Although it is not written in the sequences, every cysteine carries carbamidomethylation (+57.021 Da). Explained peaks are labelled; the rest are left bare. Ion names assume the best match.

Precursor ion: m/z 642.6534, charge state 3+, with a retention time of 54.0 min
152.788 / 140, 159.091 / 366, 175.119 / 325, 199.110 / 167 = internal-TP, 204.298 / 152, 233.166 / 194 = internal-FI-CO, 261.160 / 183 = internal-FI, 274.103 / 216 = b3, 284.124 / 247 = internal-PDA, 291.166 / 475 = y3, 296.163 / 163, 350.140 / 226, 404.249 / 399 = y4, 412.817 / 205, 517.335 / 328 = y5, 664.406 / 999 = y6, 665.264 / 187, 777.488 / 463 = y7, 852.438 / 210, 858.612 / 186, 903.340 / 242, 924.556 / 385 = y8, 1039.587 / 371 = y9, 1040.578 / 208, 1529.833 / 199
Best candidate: EGSTPDAASADFIFLIGSK (probable)
Molecular formula: C86H132N20O30; Mass error: -1.8 ppm; Explained intensity: 61%; Species: Saccharomyces cerevisiae; Precursor neutral mass: 1924.938 Da; Order not shown by the fragments: E1-S3, T4-A10, G17-K19

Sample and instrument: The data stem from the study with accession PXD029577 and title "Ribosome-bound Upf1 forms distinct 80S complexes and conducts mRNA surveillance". The sample was taken from Saccharomyces cerevisiae. Experimental condition: method: Orbitrap Fusion Lumos, C-terminal FLAG tag dataset. For digestion, trypsin was used.